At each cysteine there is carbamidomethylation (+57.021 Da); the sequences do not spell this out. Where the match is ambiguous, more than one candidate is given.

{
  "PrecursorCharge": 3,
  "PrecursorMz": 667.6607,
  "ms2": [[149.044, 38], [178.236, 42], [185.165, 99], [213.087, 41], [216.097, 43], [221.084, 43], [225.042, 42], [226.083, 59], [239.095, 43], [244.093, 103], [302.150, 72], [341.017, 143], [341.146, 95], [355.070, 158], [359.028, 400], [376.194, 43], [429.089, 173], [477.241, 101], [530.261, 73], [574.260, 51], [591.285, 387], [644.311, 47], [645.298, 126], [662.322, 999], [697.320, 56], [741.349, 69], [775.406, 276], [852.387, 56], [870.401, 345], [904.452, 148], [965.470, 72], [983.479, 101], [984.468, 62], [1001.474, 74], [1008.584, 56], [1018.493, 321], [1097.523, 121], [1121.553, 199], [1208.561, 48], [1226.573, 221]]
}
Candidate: VW[+15.9949]LDPNEINEIANTNSR
Match confidence: 0.75
Close rivals: anything else (prob. 0.25)
Peak identities: internal DP at 213.087, internal NT at 216.097, internal NE-H2O at 226.083, internal NE at 244.093, b2 at 302.150, internal PNE at 341.146, y3 at 376.194, y4 at 477.241, b4 at 530.261, y5-NH3 at 574.260, y5 at 591.285, y6-H2O at 644.311, y6-NH3 at 645.298, y6 at 662.322, internal PNEINE at 697.320, y7 at 775.406, b7-H2O at 852.387, b7 at 870.401, y8 at 904.452, b8-H2O at 965.470, b8 at 983.479, y9-NH3 at 1001.474, y9 at 1018.493, b9 at 1097.523, b10-H2O at 1208.561, b10 at 1226.573

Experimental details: Species in the dataset: Spodoptera frugiperda and Trichoplusia ni. Recorded for this sample: strain: High Five; material: cells; extract: tryptic peptides, high pH reversed-phase prefractionated; method: MaxQuant Andromeda peak list, HCD FTMS. The digesting enzyme was trypsin. Fragment peaks have been charge-reduced to 1+ wherever their charge could be determined.